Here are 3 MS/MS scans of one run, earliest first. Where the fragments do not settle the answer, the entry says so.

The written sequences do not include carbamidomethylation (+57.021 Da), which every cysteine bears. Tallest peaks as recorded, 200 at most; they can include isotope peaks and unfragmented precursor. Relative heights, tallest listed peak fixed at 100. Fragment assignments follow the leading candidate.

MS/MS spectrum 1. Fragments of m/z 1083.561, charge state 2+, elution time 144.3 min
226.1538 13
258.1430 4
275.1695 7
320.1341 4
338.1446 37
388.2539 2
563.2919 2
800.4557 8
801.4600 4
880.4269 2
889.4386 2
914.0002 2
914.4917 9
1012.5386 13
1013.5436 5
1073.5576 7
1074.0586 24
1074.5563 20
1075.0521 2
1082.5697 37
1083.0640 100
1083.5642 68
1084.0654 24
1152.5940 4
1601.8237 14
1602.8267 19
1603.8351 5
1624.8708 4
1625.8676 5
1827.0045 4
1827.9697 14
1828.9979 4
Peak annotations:
| m/z | ion |
|---|---|
| 275.1695 | y2+ |
| 388.2539 | y3+ |
| 800.4557 | y7+ |
| 1012.5386 | y9+ |
| 338.1446 | b3+ |
| 563.2919 | b5+ |
| 258.1430 | y2-NH3+ |
| 320.1341 | b3-H2O+ |
| 801.4600 | y7+ M+1 |
| 1013.5436 | y9+ M+1 |
Peptide candidates:
1. EAHPKPFM(ox)SLPDGQNLIQK (high)
Chemical formula: C96H152N26O29S; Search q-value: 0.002; Protein match: Alginate biosynthesis protein AlgA (ID616_06800, A0A1L7N9C7)

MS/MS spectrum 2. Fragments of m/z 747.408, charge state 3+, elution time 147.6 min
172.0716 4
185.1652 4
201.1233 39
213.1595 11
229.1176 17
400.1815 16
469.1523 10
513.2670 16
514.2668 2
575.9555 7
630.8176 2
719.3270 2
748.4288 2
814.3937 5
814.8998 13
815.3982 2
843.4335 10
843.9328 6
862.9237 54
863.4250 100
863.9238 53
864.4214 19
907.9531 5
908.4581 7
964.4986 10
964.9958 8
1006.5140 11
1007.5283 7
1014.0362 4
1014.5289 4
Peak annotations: none made
Peptide candidates: no confident match

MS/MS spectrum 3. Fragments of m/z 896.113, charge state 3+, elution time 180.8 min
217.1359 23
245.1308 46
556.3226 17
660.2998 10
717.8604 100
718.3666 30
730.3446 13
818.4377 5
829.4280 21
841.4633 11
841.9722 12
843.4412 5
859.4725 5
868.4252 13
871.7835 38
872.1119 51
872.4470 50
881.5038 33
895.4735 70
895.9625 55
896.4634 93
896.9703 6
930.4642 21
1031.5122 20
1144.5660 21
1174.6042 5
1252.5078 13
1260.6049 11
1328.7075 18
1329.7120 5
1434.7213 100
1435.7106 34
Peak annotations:
| m/z | ion |
|---|---|
| 730.3446 | y6+ |
| 843.4412 | y7+ |
| 930.4642 | y8+ |
| 1031.5122 | y9+ |
| 1260.6049 | y11+ |
| 868.4252 | b8+ |
Peptide candidates:
1. LNLDHFGAPQGLYTQTSIAYTYGR (high)
Chemical formula: C122H180N32O37; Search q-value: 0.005; Protein match: Outer membrane heme receptor (PP_1006, Q88P47)

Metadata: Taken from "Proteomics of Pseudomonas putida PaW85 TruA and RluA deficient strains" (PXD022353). Derived from Pseudomonas putida KT2440. Experimental condition: strain: PaW85 (KT2440 isogenic); material: whole cells; genotype: wild type; medium: M9 glucose + casamino acids; time: mid-log phase. Digestion: trypsin. Instrument | LTQ Orbitrap XL.